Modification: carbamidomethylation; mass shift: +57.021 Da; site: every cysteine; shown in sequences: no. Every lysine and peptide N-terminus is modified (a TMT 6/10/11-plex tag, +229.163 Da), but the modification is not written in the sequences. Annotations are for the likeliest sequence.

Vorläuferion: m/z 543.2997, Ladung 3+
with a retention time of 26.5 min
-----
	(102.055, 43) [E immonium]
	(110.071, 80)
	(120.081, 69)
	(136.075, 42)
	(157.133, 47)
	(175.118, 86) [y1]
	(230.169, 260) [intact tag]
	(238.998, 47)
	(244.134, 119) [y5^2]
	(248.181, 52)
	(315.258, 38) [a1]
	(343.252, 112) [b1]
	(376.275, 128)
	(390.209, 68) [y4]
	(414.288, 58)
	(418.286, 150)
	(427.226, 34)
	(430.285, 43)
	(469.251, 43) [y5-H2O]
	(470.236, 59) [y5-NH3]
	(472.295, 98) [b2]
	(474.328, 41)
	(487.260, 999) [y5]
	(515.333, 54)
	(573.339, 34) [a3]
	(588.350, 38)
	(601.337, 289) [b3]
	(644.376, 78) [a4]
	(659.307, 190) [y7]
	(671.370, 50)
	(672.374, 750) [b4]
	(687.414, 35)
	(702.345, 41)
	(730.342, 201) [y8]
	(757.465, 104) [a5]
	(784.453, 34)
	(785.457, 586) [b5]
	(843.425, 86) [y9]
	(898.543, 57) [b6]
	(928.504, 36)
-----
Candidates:
1. LEEALLAGDPAGSR: 99%
Mods: only the fixed ones | Explained intensity: 80% | Measured neutral mass: 1626.877 Da | Order not shown by the fragments: G8-D9, A11-S13

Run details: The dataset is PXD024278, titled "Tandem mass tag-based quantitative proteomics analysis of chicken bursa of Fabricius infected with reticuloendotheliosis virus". Species: Gallus gallus. Recorded for this sample: strain: specific-pathogen-free chicken; material: bursa of Fabricius; fraction: 5. Protein digestion was performed with trypsin. Spectra were acquired by HCD fragmentation; the instrument was Q Exactive Plus.